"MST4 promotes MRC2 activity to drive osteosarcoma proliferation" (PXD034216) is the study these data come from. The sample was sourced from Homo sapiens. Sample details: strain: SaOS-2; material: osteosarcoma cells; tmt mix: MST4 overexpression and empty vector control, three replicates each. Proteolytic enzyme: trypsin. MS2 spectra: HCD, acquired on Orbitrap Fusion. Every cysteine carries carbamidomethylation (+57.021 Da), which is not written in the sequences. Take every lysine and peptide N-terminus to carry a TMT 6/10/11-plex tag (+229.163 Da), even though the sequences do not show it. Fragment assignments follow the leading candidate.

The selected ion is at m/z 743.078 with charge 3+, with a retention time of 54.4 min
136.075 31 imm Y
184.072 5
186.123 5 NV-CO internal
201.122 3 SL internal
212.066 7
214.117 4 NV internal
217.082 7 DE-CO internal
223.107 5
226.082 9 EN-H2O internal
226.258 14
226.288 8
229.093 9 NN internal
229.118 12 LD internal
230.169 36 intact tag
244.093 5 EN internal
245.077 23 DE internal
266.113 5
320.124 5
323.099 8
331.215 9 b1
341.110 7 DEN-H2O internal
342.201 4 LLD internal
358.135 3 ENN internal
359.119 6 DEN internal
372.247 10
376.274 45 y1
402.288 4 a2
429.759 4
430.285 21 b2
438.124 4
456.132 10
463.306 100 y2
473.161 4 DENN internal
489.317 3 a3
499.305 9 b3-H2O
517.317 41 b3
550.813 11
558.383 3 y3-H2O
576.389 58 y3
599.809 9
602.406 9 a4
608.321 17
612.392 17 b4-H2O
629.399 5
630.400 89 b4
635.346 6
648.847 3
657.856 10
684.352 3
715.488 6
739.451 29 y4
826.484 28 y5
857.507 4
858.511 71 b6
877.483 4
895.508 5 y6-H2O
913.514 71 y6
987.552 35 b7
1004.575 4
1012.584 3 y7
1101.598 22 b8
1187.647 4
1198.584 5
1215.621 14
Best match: TVSLLDENNVSSYLSK
Probability correct: 99%
Molecular formula: C92[13C]8H165N21[15N]2O33; Calculated monoisotopic mass: 2226.2149 Da; Share of listed intensity explained: 82%; Bonds covered: 14 of 15; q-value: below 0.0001; Protein match: DNA-dependent protein kinase catalytic subunit (PRKDC, P78527); Organism: Homo sapiens; Order not shown by the fragments: L5-D6